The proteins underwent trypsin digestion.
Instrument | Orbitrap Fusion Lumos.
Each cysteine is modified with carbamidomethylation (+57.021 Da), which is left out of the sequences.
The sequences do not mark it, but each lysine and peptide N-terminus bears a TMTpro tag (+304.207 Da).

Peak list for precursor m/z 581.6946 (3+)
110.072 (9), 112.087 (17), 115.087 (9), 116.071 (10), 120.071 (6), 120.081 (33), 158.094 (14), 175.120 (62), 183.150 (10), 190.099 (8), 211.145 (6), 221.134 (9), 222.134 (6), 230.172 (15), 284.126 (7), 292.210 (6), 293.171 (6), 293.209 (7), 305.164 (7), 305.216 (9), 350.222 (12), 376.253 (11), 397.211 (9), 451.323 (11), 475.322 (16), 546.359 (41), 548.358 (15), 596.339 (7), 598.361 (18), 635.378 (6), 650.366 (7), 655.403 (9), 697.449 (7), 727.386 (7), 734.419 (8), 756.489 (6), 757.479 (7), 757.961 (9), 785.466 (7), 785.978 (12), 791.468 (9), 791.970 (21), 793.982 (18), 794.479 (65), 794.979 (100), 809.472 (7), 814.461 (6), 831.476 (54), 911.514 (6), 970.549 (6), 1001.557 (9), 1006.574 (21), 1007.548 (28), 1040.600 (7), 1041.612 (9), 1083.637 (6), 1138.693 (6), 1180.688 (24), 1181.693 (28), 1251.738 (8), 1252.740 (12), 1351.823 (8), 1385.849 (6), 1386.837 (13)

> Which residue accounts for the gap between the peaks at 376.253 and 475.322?
The distance between the peaks is 99.069, which fits the residue mass of valine (V), 99.068.

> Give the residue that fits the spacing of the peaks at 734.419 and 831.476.
They sit 97.057 apart, and that matches proline (P) (residue mass 97.053).

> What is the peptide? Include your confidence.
{"AVAPLRPGELLFR": 0.99}

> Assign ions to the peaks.
y1 175.120
y4 548.358
y6 734.419
y7 831.476
b1 376.253
b2 475.322
b3 546.359
b9++ 598.361
y1-NH3 158.094
y2-NH3 305.164
y8-NH3 970.549
y9-NH3 1083.637
y10-NH3 1180.688
int(PGE) 284.126
int(PGEL) 397.211
int(PLRPGE) 650.366
immonium R-NH3 112.087
immonium F 120.081
cleaved tag 305.216
y10-NH3 iso1 1181.693